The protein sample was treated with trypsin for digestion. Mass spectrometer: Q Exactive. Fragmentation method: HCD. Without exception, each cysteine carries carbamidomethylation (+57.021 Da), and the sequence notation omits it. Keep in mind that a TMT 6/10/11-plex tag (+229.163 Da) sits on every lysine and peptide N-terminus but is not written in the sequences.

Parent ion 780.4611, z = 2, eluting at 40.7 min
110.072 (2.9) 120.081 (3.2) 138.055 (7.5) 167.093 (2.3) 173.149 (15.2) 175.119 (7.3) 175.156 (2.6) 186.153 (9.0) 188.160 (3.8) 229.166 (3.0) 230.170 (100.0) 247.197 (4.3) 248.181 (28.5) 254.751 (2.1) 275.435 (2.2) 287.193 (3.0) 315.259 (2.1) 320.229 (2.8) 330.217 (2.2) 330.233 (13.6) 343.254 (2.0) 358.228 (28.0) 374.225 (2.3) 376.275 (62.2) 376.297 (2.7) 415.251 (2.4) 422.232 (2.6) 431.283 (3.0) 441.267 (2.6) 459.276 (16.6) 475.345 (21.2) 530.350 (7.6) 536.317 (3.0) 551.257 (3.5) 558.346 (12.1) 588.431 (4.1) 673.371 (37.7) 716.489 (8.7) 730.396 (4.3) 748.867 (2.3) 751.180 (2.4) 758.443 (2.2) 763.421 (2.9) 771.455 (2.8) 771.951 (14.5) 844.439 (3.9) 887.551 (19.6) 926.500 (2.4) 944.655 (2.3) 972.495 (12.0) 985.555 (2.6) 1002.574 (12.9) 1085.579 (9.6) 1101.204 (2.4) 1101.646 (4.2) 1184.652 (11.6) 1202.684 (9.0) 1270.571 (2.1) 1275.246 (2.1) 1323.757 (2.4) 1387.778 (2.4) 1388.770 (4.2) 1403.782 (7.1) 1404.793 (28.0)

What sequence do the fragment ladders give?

The precursor at m/z 780.4611, charge 2+, has a neutral mass of 1558.908 Da.

y series, C-terminal end first, starting from the mass of water plus a proton (19.018):
y1 376.275: +357.257 = K(+229.16)
y2 475.345: +99.070 = V
y3 588.431: +113.086 = L/I
y4 716.489: +128.058 = Q
y6 887.551: +171.062 = a gap that could be G + N
y7 1002.574: +115.023 = D
y8 1101.646: +99.072 = V
y9 1202.684: +101.038 = T
What remains between the final y ion and the whole peptide (MH+)? 357.23 = Q with the terminal +229.16

b series, N-terminal end first, starting from the mass of a proton (1.007):
b1 358.228: +357.221 = Q with the terminal +229.16
b2 459.276: +101.048 = T
b3 558.346: +99.070 = V
b4 673.371: +115.025 = D
b5 730.396: +57.025 = G
b6 844.439: +114.043 = N
b7 972.495: +128.056 = Q
b8 1085.579: +113.084 = L/I
b9 1184.652: +99.073 = V
Difference between MH+ less water and the last b ion: 357.25 = K(+229.16)

Assigned peptide QTVDGNQLVK, theoretical mass 1558.908 Da. The masses do not tell L from I, so that choice is not read from the ladders.

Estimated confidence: very strong, 99%
Interpreted peaks: 376.275 (y1); 475.345 (y2); 588.431 (y3); 716.489 (y4); 887.551 (y6); 1002.574 (y7); 1101.646 (y8); 1202.684 (y9); 358.228 (b1); 459.276 (b2); 558.346 (b3); 673.371 (b4); 730.396 (b5); 844.439 (b6); 972.495 (b7); 1085.579 (b8); 1184.652 (b9); 985.555 (y7-NH3); 441.267 (b2-H2O); 330.233 (a1); 431.283 (a2); 530.350 (a3); 771.455 (parent-H2O²⁺); 771.951 (parent-NH3²⁺); 230.170 (cleaved tag)